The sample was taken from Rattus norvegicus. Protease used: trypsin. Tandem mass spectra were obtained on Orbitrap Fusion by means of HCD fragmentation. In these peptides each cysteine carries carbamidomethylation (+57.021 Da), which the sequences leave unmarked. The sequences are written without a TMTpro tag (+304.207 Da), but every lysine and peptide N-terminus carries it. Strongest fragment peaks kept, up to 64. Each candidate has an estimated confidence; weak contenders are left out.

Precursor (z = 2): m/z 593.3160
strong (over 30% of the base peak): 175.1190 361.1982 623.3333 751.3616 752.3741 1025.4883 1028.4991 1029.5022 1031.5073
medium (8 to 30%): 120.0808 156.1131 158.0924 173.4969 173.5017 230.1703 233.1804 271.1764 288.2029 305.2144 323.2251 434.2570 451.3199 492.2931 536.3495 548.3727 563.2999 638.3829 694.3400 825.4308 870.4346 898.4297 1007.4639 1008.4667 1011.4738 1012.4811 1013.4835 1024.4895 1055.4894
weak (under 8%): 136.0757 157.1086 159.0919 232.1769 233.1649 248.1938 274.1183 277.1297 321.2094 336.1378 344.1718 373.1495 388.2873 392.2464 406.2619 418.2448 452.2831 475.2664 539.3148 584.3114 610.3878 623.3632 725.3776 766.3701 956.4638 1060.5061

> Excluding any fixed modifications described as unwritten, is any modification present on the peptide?
No, nothing to report.

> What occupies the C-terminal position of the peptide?
Arginine, written R.

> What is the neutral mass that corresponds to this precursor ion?
1184.617 Da, obtained as 2 × (m/z − 1.00728).

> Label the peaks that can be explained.
y1 175.1190, y2 288.2029, y4 492.2931, y5 623.3333, y6 752.3741, b1 434.2570, b2 563.2999, b3 694.3400, b4 751.3616, b5 898.4297, y1-H2O 157.1086, y1-NH3 158.0924, y2-NH3 271.1764, y3-NH3 418.2448, y4-NH3 475.2664, a1 406.2619, a5 870.4346, precursor-H2O²⁺ 584.3114, internal MGF 336.1378, imm(F) 120.0808, intact tag 305.2144

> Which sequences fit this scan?
EEMGFLR (confidence 98%)

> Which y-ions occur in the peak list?
y1, y2, y4, y5 and y6.